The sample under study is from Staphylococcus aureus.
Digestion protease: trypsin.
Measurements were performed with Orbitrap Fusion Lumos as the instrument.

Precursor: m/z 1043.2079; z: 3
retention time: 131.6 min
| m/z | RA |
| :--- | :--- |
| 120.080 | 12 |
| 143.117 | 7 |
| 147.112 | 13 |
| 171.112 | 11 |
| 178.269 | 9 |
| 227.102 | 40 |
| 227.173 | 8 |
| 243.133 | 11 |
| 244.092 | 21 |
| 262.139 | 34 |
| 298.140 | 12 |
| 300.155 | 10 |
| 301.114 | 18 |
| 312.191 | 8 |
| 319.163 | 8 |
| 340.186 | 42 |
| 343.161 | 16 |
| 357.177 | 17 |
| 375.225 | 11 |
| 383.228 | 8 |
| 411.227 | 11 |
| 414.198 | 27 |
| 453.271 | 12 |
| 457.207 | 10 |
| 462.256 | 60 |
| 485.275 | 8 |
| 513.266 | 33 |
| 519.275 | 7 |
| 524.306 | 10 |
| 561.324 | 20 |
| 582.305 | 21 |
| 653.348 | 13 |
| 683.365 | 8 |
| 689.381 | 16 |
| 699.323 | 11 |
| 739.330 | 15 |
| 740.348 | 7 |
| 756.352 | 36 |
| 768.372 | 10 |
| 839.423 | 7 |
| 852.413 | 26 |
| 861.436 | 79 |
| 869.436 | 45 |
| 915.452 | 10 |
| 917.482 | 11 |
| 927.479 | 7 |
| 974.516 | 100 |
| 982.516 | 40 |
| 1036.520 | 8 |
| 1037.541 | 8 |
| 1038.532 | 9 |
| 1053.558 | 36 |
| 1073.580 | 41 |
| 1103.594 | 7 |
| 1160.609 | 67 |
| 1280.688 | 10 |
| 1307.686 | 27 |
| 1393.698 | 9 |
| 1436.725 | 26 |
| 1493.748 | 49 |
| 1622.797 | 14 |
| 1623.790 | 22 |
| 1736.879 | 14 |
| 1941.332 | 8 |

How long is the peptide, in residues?
28 residues in total.

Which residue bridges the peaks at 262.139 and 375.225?
Measured gap 113.086 versus residue mass 113.084: a match to leucine or isoleucine (L/I).

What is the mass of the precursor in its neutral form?
Computed: 3126.602 Da. Method: (m/z − 1.00728) × 3.

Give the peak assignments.
120.080  F immonium
143.117  a2
147.112  y1
171.112  b2
227.102  internal PE
227.173  internal II
243.133  internal EI
244.092  internal EN
262.139  y2
298.140  internal APE
300.155  b3
301.114  internal D[Carbamidomethyl]Q
340.186  internal PEI
343.161  internal VEN
357.177  internal NEI
375.225  y3
411.227  internal IAPE
414.198  b4
453.271  internal PEII
457.207  internal ENVN
462.256  y4
485.275  a5
513.266  b5
561.324  y5
689.381  y6
739.330  b7-NH3
756.352  b7
852.413  b8-NH3
861.436  y7
869.436  b8
974.516  y8
982.516  b9
1053.558  b10
1073.580  y9
1160.609  y10
1307.686  y11
1436.725  y12
1493.748  y13
1622.797  y14
1623.790  y14 M+1

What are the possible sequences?
  AVENVNEIIAPEIIEGEFSVLD[Carbamidomethyl]QVSIDK, good

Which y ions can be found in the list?
y1, y2, y3, y4, y5, y6, y7, y8, y9, y10, y11, y12, y13 and y14.

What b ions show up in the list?
b2, b3, b4, b5, b7, b8, b9 and b10.

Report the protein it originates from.
Enolase (eno, O69174), residues 67 to 94; number of other genes with the same peptide: 1.

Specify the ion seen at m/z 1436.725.
At m/z 1436.725 the ion is y12, which denotes the last 12 residues (EFSVLDQVSIDK), charge 1+.